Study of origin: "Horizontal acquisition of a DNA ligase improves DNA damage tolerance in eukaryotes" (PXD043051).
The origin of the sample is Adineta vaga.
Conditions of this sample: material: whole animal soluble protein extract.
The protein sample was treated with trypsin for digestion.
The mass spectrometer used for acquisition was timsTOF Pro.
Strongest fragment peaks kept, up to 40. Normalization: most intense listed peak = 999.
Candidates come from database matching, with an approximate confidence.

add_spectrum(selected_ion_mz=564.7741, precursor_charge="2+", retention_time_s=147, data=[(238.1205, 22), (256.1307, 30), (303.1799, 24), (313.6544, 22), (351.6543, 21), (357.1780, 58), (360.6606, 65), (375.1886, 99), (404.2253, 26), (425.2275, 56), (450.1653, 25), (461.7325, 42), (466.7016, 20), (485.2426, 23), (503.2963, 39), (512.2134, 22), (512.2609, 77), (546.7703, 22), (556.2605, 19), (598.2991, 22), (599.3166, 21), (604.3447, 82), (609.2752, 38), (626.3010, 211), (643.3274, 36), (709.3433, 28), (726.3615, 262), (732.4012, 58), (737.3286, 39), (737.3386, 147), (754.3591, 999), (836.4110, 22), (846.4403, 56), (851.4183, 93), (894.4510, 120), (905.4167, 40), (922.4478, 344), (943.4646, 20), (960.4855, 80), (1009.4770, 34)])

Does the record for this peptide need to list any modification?
None.

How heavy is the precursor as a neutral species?
1127.534 Da [(m/z − 1.00728) × 2].

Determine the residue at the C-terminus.
Threonine, symbol T.

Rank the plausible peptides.
RGPNSNQPAST, 99%

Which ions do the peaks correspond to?
internal PAS-H2O (238.1205) | internal PAS (256.1307) | b6++ (313.6544) | y4-H2O (357.1780) | y4 (375.1886) | b4 (425.2275) | b9++ (461.7325) | y5-H2O (485.2426) | b5 (512.2609) | precursor-NH3++ (556.2605) | b6-NH3 (609.2752) | b6 (626.3010) | a7 (726.3615) | b7-NH3 (737.3286) | b7 (754.3591) | b8 (851.4183) | a9 (894.4510) | b9-NH3 (905.4167) | b9 (922.4478) | b10 (1009.4770)

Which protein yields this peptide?
Ubiquitin-like domain-containing protein (EDS130_LOCUS2531, A0A813PIA5, Adineta ricciae), residues 128 to 138; it is shared, with other genes numbering 3.

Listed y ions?
y4.

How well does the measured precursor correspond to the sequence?
Calc. m/z 564.7733, error +1.5 ppm.